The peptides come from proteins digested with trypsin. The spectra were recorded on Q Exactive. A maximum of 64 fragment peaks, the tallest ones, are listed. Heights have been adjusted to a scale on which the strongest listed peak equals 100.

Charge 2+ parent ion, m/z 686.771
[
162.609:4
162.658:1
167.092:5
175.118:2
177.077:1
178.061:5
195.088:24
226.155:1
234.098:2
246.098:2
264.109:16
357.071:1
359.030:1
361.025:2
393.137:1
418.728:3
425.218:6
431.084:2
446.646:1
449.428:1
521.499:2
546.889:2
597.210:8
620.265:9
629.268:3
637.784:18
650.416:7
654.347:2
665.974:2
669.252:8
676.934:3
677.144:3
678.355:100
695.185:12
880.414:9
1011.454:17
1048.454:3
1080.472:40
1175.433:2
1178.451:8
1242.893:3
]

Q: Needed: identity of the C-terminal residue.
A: Arginine, i.e. R.

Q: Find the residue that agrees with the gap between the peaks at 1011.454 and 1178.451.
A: For a gap of 166.997, the match is serine (S) with phosphorylation, with residue mass 166.998.

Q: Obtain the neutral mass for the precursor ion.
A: That works out to 1371.527 Da: (m/z − 1.00728) × 2.

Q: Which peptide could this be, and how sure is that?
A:
1. GHS[Phospho]MSDPGVSYR, confident

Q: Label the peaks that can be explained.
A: a2 167.092, y1 175.118, b2-H2O 177.077, b2 195.088, b3-H3PO4 264.109, y3 425.218, b6-H3PO4 597.210, prec-H3PO4++ 637.784, y6 678.355, b6 695.185, y8 880.414, y9 1011.454, y10-H3PO4 1080.472, y10 1178.451

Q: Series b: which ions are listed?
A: b2 and b6.

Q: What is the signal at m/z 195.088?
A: m/z 195.088 is assigned as b2, that is, the first 2 residues (GH), charge 1+.

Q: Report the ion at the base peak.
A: m/z 678.355 is due to y6, that is, the last 6 residues (PGVSYR), charge 1+.

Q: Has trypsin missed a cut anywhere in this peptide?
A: No, none.